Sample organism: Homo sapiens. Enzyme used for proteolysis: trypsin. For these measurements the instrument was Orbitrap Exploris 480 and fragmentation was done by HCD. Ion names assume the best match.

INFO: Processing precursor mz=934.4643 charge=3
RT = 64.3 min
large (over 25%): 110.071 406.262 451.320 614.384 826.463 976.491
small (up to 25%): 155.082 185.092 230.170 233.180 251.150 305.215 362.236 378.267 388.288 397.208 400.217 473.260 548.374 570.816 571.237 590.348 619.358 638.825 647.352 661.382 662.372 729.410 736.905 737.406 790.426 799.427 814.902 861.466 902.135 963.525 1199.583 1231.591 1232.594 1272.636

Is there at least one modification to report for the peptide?
Yes, report a TMTpro tag on the N-terminus, phosphorylation on S9 and a TMTpro tag on K19.

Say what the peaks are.
451.320: y1+
614.384: y2+
729.410: y3+
826.463: y4+
963.525: y5+
736.905: y10++
406.262: b1+
590.348: b3+
661.382: b4+
790.426: b5+
861.466: b6+
976.491: b7+
473.260: y5-H2O++
1231.591: b9-H3PO4+
378.267: a1+
155.082: PG internal
185.092: PS internal
251.150: LH internal
397.208: PGLE internal
571.237: PSAEAD internal
647.352: PGLELH internal
110.071: immonium H
305.215: intact tag
737.406: y10++ 13C
1232.594: b9-H3PO4+ 13C

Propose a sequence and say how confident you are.
[TMTpro]-TPSAEADWS[Phospho]PGLELHPDYK[TMTpro] (confidence 0.99)

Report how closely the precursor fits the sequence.
Since the calculated m/z is 934.4608, the error works out to +3.7 ppm.

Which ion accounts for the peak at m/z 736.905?
m/z 736.905, ion y10++, the last 10 residues (PGLELHPDYK), charge 2+.